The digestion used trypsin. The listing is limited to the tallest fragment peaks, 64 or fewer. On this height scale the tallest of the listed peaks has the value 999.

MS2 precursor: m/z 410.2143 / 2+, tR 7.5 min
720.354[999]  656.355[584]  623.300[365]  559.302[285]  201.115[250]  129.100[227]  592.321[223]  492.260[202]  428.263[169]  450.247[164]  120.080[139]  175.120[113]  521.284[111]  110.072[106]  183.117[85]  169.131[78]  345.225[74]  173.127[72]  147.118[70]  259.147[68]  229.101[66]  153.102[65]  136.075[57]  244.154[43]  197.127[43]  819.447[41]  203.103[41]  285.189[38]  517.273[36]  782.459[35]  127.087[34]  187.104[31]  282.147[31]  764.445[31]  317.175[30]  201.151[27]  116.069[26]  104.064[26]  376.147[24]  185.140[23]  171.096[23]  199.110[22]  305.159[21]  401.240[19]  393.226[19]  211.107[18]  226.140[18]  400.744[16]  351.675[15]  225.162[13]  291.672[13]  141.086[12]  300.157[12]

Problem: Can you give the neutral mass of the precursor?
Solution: 818.414 Da, from (m/z − 1.00728) × 2.

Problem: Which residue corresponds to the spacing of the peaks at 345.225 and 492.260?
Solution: The step is 147.035; methionine (M) with oxidation has residue mass 147.035 and matches it.

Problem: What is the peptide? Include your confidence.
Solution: VPMM(ox)GIR
Confidence: 0.99

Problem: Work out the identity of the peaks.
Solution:
169.13,a2
175.12,y1
197.13,b2
345.23,y3
428.26,y4-CH4SO
492.26,y4
559.30,y5-CH4SO
623.30,y5
656.36,y6-CH4SO
720.35,y6

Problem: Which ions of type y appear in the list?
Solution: y1, y3, y4, y5 and y6.